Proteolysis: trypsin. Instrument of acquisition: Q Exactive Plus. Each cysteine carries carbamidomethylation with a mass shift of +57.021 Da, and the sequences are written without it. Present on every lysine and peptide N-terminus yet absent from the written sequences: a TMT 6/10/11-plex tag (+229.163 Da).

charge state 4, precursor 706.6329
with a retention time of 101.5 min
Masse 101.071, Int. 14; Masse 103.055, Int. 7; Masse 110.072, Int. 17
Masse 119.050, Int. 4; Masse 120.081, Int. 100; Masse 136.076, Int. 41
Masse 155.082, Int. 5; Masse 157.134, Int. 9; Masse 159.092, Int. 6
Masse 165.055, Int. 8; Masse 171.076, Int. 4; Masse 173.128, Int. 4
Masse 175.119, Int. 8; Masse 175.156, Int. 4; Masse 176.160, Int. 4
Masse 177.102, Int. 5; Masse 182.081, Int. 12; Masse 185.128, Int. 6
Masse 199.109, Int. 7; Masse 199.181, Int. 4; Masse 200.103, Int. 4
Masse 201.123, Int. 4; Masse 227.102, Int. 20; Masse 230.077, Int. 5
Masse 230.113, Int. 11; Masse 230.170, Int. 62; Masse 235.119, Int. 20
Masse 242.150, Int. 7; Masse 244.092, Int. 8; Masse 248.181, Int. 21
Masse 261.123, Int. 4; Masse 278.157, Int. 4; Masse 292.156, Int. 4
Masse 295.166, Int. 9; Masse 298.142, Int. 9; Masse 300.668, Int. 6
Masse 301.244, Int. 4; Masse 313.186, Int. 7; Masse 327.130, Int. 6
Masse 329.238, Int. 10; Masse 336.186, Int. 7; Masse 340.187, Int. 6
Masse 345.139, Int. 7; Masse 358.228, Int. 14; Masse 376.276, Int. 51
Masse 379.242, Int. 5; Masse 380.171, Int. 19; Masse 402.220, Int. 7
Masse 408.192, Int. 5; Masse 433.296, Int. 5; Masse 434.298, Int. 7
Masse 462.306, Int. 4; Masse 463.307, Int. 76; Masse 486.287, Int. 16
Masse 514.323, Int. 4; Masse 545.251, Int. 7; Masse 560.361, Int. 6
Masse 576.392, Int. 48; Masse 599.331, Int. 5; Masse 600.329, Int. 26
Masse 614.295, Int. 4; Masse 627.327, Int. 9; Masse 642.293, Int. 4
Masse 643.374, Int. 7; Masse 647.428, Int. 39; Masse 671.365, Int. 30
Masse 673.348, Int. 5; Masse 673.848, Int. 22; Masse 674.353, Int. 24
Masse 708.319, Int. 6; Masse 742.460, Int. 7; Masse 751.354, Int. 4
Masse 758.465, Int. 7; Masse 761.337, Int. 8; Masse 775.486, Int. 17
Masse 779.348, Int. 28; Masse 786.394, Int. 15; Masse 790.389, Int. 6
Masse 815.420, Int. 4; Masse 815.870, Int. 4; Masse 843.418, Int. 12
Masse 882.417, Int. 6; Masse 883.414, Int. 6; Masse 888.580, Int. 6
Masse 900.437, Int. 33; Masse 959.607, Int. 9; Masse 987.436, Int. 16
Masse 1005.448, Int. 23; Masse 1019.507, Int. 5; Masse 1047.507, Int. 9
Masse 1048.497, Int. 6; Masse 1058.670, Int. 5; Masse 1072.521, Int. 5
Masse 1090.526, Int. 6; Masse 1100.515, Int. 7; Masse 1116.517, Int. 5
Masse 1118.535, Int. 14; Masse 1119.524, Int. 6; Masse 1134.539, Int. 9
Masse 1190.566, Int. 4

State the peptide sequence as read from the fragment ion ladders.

The precursor, m/z 706.6329 with charge state 4+, has neutral mass 2822.502 Da.

y ladder as read from the C-terminus, with water plus a proton (19.018) as the base:
y1 376.276: +357.258 = K(+229.16)
y2 463.307: +87.031 = S
y3 576.392: +113.085 = L/I
y4 647.428: +71.036 = A
y5 775.486: +128.058 = Q
y7 959.607: +184.121 = tentatively A + L/I, order unknown
y8 1058.670: +99.063 = V
Interval from the last y ion to the full peptide (MH+): 1764.84 = a stretch of undetermined residues

b fragments, read from the N-terminus, starting with one proton (1.007):
b1 358.228: +357.221 = Q with the terminal +229.16
b2 486.287: +128.059 = Q
b3 600.329: +114.042 = N
b4 671.365: +71.036 = A
b5 786.394: +115.029 = possibly D
b6 843.418: +57.024 = G
b7 900.437: +57.019 = G
b8 1047.507: +147.070 = F
b9 1134.539: +87.032 = S

Joining the ladders at b 1134.539 and y 1058.670: 631.31 = a stretch of undetermined residues

Combined: QQNA[115.029 Da]GGFS[631.31 Da]V[184.121 Da]QALSK. These steps give only the mass of each gap. L = Leu or Ile.

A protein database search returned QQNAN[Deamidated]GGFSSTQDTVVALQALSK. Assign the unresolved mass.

N[Deamidated] accounts for the 115.029 gap (calc. 115.027).
STQDTV accounts for the 631.31 gap (calc. 631.281).
AL accounts for the 184.121 gap (calc. 184.121).
Peptide mass: 2822.482 Da (calculated).

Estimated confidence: 0.99
Annotated peaks: 101.071 -> Q immonium, 120.081 -> F immonium, 157.134 -> internal AL-28, 173.128 -> internal TV-28, 185.128 -> internal AL, 200.103 -> internal QA, 201.123 -> internal TV, 230.077 -> internal N[Deamidated]GG, 230.113 -> internal TQ, 230.170 -> whole tag, 242.150 -> internal LQ, 244.092 -> internal QD, 313.186 -> internal ALQ, 327.130 -> internal TQD-18, 345.139 -> internal TQD, 358.228 -> b(1), 376.276 -> y(1), 379.242 -> y(5)-18^2, 463.307 -> y(2), 486.287 -> b(2), 576.392 -> y(3), 600.329 -> b(3), 643.374 -> a(4), 647.428 -> y(4), 671.365 -> b(4), 758.465 -> y(5)-17, 775.486 -> y(5), 786.394 -> b(5), 815.420 -> a(6), 843.418 -> b(6), 883.414 -> b(7)-17, 900.437 -> b(7), 959.607 -> y(7), 1019.507 -> a(8), 1047.507 -> b(8), 1058.670 -> y(8), 1116.517 -> b(9)-18, 1134.539 -> b(9)